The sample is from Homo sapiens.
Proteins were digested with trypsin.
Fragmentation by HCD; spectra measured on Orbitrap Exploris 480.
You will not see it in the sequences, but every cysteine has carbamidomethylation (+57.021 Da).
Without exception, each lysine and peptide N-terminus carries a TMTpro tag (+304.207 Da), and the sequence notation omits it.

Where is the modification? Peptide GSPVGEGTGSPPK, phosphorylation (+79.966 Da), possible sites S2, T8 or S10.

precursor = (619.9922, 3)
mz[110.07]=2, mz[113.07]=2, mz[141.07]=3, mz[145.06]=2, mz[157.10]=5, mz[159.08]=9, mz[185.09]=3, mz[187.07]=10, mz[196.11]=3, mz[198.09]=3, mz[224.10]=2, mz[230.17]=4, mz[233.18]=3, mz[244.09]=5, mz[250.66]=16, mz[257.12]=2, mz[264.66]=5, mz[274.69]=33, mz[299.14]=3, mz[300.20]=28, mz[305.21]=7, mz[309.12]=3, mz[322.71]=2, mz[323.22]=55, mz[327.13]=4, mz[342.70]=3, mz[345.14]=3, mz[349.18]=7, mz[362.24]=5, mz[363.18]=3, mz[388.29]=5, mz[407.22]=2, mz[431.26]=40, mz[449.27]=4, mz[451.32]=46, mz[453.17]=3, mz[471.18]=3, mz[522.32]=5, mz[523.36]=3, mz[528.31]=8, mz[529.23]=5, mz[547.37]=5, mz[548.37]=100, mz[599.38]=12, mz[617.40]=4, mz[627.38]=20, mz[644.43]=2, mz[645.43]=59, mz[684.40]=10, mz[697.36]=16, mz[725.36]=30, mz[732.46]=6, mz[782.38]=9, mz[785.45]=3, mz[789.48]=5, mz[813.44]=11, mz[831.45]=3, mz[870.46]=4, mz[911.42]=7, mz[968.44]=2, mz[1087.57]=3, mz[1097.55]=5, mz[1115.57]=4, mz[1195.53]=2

The site is S2, and the peptide is written GS(ph)PVGEGTGSPPK. b4 at 725.36, b5 at 782.38 and b6 at 911.42: consistent with S2, not with T8. The ions b4 at 725.36, b5 at 782.38 and b6 at 911.42 fit S2 and not S10.

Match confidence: 99%
Fragment ions: {"141.07": "internal GT-H2O", "145.06": "internal GS", "157.10": "internal VG", "159.08": "internal GT", "185.09": "internal SP", "187.07": "internal GE", "244.09": "internal GEG", "274.69": "y2++", "305.21": "whole tag", "323.22": "y3++", "345.14": "internal GEGT", "362.24": "b1", "431.26": "b2-H3PO4", "451.32": "y1", "528.31": "b3-H3PO4", "529.23": "b2", "548.37": "y2", "627.38": "b4-H3PO4", "645.43": "y3", "684.40": "b5-H3PO4", "697.36": "a4", "725.36": "b4", "732.46": "y4", "782.38": "b5", "789.48": "y5", "813.44": "b6-H3PO4", "870.46": "b7-H3PO4", "911.42": "b6", "968.44": "b7", "1115.57": "b10-H3PO4", "1195.53": "b10-H2O"}